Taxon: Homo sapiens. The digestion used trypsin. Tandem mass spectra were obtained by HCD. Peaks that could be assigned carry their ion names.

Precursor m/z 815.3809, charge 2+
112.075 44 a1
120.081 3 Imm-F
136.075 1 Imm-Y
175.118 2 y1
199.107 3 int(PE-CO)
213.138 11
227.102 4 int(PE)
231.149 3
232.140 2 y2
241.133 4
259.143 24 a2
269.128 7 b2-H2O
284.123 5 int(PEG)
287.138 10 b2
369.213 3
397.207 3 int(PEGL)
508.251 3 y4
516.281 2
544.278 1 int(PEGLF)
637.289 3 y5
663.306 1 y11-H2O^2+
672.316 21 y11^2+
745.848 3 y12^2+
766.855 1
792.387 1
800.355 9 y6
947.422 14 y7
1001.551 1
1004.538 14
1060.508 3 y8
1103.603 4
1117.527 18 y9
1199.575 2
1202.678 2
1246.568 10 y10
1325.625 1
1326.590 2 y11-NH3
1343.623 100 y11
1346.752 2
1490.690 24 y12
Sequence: (ac)-PFPEGLFYEFEGR
Chance of being right: 0.99
PTMs: acetylation on the N-terminus; Monoisotopic mass: 1628.7511 Da; Precursor error: -2.4 ppm; Backbone bonds with an ion: 11 of 12; Taxon: Homo sapiens; Measured neutral mass: 1628.747 Da